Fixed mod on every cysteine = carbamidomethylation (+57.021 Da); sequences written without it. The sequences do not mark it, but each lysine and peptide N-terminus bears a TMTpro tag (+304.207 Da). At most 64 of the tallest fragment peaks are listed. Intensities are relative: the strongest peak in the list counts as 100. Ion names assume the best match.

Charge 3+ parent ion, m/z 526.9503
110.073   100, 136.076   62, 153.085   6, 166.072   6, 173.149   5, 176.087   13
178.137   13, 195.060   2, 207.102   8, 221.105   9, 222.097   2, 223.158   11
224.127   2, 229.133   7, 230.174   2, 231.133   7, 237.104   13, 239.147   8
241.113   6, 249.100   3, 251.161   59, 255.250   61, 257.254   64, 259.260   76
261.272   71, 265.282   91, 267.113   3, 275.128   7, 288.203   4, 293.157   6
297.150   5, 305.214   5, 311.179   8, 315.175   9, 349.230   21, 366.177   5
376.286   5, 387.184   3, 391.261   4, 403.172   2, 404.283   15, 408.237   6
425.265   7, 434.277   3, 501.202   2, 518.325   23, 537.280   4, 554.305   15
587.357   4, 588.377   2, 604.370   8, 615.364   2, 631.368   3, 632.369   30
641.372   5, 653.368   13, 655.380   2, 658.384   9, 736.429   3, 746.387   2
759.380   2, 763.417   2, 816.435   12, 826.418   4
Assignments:
mz,ion
110.07,imm(H)
136.08,imm(Y)
288.20,y2
305.21,cleaved tag
366.18,VEH internal
376.29,a1
404.28,b1
408.24,y3-NH3
425.27,y3
518.33,b2
537.28,y4-NH3
554.31,y4
604.37,a3
632.37,b3
653.37,y5
746.39,b4-NH3
763.42,b4
816.44,y6
Best hit: VNNMYVEHLR
Conf.: 0.99
PTMs: only the fixed ones
Precursor error: -1.1 ppm
Matched intensity: 33%
Bonds covered: 8 of 9
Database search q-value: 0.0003
Precursor neutral mass: 1577.829 Da
Order taken from the database: L9-R10

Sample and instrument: The origin of the sample is Cricetulus griseus. Proteolytic enzyme: trypsin. Which instrument? timsTOF Pro.